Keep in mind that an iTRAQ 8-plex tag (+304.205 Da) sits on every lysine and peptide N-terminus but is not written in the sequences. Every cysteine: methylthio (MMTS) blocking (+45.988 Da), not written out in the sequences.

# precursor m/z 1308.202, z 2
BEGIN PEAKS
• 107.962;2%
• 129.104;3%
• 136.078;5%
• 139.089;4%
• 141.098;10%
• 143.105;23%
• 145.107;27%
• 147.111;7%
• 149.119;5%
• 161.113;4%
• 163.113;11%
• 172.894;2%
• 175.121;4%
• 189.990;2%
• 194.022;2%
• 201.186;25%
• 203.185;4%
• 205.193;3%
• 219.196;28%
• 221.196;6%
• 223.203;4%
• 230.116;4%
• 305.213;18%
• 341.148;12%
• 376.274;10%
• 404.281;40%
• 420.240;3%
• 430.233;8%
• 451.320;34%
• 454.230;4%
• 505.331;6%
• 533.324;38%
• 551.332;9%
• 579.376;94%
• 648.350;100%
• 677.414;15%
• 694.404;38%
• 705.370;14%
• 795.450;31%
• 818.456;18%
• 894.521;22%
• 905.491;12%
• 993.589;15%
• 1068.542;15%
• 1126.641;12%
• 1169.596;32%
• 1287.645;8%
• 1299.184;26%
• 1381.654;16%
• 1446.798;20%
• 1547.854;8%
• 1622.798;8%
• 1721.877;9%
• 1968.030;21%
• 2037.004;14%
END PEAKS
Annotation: y1 (451.320), y3 (579.376), y4 (694.404), y5 (795.450), y6 (894.521), y7 (993.589), y11 (1446.798), y12 (1547.854), y16 (1968.030), b1 (404.281), b2 (533.324), b3 (648.350), b4 (705.370), b5 (818.456), b6 (905.491), b7 (1068.542), b8 (1169.596), b10 (1381.654), b12 (1622.798), b13 (1721.877), b16 (2037.004), a2 (505.331), p-H2O++ (1299.184), PDQI internal (454.230), Y immonium (136.078), whole tag (305.213)
Ranked matches:
#1 VEN[+0.9840]GISYTPDQIVVTN[+0.9840]GAK 0.99
Calculated mass: 2614.3951 Da
Matched intensity: 72%
Bonds covered: 15 of 18
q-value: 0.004
Order not shown by the fragments: P9-D10, Q11-I12, G17-A18

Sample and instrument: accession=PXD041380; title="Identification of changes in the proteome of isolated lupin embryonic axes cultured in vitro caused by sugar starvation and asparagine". Species listed for the study: Lupinus albus and Lupinus mutabilis. Proteins were cut into peptides with trypsin. Spectra were acquired on Q Exactive.